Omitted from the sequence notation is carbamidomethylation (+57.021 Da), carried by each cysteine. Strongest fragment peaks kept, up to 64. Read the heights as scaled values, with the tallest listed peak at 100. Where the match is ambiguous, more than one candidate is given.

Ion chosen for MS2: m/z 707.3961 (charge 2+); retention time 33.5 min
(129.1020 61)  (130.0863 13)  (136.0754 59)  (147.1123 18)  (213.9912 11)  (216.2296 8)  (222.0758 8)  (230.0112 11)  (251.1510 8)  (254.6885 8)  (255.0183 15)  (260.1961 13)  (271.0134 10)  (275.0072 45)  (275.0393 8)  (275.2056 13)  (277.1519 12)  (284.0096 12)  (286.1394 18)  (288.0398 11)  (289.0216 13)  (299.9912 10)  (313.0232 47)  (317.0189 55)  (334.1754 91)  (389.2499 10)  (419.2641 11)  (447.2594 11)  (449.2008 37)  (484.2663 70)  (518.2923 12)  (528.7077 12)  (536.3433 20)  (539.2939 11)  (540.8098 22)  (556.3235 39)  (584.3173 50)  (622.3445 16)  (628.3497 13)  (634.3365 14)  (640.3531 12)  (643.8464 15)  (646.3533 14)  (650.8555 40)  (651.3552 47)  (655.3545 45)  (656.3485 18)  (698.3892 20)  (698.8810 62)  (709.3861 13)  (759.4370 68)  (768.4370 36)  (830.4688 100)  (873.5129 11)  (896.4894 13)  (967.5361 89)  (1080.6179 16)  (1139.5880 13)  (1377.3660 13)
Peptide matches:
* IGYLHAIQENKK, very strong
Molecular formula: C64H104N18O18; Theoretical neutral mass: 1412.7776 Da; Explained intensity: 70%; Bond coverage: 11 of 11; From protein: Small integral membrane protein 8 (SMIM8, Q96KF7); Measured neutral mass: 1412.778 Da; Order not shown by the fragments: none
Assignments: 129.1020: y1-H2O; 130.0863: y1-NH3; 136.0754: imm. Y; 147.1123: y1; 251.1510: int LH; 275.2056: y2; 277.1519: int YL; 334.1754: b3; 389.2499: y3; 419.2641: a4; 447.2594: b4; 484.2663: y8++; 518.2923: y4; 540.8098: y9++; 556.3235: a5; 584.3173: b5; 622.3445: y10++; 628.3497: y5-H2O; 634.3365: b11++; 646.3533: y5; 650.8555: y11++; 651.3552: y11++ M+1; 655.3545: b6; 698.3892: p-H2O++; 698.8810: p-NH3++; 759.4370: y6; 768.4370: b7; 830.4688: y7; 896.4894: b8; 967.5361: y8; 1080.6179: y9; 1139.5880: b10

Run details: The sample analysed here came from Homo sapiens. Fragmentation method: HCD.